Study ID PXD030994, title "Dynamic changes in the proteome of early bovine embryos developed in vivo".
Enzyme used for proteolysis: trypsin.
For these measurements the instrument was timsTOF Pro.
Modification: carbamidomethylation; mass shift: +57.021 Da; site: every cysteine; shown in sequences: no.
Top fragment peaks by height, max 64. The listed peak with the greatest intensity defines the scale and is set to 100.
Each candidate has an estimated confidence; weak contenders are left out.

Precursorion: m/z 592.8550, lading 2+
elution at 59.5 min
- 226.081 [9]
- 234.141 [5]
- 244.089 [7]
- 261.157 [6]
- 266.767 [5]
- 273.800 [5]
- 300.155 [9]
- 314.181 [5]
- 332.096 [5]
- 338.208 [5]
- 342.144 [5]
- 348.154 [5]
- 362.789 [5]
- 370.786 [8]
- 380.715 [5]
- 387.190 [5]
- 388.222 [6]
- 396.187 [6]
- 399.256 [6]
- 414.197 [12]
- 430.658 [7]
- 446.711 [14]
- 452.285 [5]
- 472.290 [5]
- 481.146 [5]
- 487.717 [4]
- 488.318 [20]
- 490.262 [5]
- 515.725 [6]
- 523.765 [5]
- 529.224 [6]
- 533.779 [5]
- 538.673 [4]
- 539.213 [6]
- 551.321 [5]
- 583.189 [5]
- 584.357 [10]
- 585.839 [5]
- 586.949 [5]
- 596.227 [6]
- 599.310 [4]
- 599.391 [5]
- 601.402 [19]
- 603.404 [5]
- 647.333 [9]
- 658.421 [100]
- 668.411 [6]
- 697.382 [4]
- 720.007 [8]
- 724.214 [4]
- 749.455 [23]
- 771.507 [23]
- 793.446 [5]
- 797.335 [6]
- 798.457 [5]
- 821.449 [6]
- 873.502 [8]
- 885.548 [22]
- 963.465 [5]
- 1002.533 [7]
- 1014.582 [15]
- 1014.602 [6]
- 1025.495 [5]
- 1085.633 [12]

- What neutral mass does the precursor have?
  From (m/z − 1.00728) × 2 we get 1183.695 Da.

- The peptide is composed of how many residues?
  The peptide is 11 residues long.

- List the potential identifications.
  VAENLGLLTVR (very strong)

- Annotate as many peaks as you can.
  b3 = 300.155; b4-18 = 396.187; b4 = 414.197; y4 = 488.318; y5 = 601.402; y6 = 658.421; b7 = 697.382; y7 = 771.507; b8-17 = 793.446; y8 = 885.548; y9 = 1014.602; y10 = 1085.633